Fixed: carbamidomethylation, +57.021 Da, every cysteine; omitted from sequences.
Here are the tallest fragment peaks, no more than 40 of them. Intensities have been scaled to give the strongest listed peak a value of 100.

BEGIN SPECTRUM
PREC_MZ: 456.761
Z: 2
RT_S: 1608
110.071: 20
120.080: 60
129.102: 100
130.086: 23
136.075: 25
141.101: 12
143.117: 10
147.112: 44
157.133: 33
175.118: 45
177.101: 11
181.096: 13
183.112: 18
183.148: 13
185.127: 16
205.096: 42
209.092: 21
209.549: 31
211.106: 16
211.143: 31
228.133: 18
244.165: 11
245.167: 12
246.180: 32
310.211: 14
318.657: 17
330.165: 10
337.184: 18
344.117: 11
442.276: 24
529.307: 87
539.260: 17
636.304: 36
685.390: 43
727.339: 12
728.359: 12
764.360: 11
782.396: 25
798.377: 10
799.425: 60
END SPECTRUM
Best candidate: INNDPLVK
Chance of being right: 0.98
Modified residues: none
Bond coverage: 4 of 7
Precursor neutral mass: 911.507 Da
Annotation: 129.102 (y1-H2O), 130.086 (y1-NH3), 147.112 (y1), 211.106 (b2-NH3), 228.133 (b2), 246.180 (y2), 310.211 (internal PLV), 344.117 (internal NND), 685.390 (y6), 782.396 (y7-NH3), 799.425 (y7)

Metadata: Cleavage enzyme: trypsin. Spectrometer: Q Exactive HF-X.